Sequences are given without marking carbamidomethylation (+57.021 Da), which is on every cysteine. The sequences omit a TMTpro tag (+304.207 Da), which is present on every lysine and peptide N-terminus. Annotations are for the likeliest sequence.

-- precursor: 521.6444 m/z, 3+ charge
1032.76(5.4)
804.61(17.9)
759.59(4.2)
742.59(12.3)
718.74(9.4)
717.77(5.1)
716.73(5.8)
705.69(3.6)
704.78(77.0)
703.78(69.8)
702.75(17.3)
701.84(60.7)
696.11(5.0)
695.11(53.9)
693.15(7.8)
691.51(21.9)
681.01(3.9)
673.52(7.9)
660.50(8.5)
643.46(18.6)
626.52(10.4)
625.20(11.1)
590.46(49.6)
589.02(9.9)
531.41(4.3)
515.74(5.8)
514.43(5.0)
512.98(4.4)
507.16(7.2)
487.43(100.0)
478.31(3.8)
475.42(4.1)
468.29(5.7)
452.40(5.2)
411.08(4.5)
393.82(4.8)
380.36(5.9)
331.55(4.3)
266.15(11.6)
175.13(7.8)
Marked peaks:
175.13	y(1)+ +R
531.41	y(4)+ +SIR
266.15	y(4)++
660.50	y(5)+ +E
759.59	y(6)+ +V
380.36	y(6)++
487.43	y(8)++ +TL
475.42	b(2)+ +GL
590.46	b(3)+ +D
691.51	b(4)+ +T
804.61	b(5)+ +L
452.40	b(6)++ +V
1032.76	b(7)+ +E
695.11	b(10)++ +SIR
514.43	y(4)-NH3+
643.46	y(5)-NH3+
742.59	y(6)-NH3+
673.52	b(4)-H2O+
393.82	b(5)-H2O++
515.74	prec-H2O+++
Proposed peptide: GLDTLVESIRR
Assignment confidence: confident, 99%
Chemical formula: C61[13C]7H120N18[15N]2O21 | Monoisotopic mass: 1561.9112 Da | Precursor error: +0.1 ppm | Species: Homo sapiens | Observed mass: 1561.911 Da

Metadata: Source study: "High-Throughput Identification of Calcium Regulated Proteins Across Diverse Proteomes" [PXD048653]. Sample origin: Homo sapiens. Experimental condition: strain: HEK293T; material: cell lysate, soluble fraction after heating; treatment: thermal gradient 42-62 °C (PISA). The enzyme used for digestion was trypsin. The measurements used Orbitrap Eclipse as the mass spectrometer and CID for fragmentation. Fragment tolerance: 0.5 m/z.